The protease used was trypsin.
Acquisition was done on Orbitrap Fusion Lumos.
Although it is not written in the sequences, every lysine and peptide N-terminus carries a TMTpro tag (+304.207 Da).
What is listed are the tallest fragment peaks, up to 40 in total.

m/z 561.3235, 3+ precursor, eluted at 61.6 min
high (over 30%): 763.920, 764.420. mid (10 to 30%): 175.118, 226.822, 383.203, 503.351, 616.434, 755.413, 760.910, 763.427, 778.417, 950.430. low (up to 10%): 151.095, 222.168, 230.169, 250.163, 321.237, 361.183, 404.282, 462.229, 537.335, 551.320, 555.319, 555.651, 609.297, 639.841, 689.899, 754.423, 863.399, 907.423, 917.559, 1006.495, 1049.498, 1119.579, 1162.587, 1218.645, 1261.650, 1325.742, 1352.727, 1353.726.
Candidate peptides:
  VVLVSDRFTGER [0.99]
Modifications: only the fixed ones
Chemical formula: C68[13C]7H125N19[15N]2O22
Calculated monoisotopic mass: 1680.9484 Da
Matched intensity: 39%
Backbone bonds with an ion: 9 of 11
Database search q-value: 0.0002
Neutral mass: 1680.949 Da
Stretches of unproven order: V4-D6
Peak identities: y(1) = 175.118 | y(3) = 361.183 | y(6)++ = 383.203 | b(1) = 404.282 | y(4) = 462.229 | b(2) = 503.351 | b(7)++ = 537.335 | parent-H2O+++ = 555.319 | parent-NH3+++ = 555.651 | y(5) = 609.297 | b(3) = 616.434 | y(11)++ = 639.841 | b(10)++ = 689.899 | b(11)++ = 754.423 | y(7)-NH3 = 863.399 | b(6) = 917.559 | y(8)-NH3 = 950.430 | y(9)-NH3 = 1049.498 | y(10)-NH3 = 1162.587 | y(11)-NH3 = 1261.650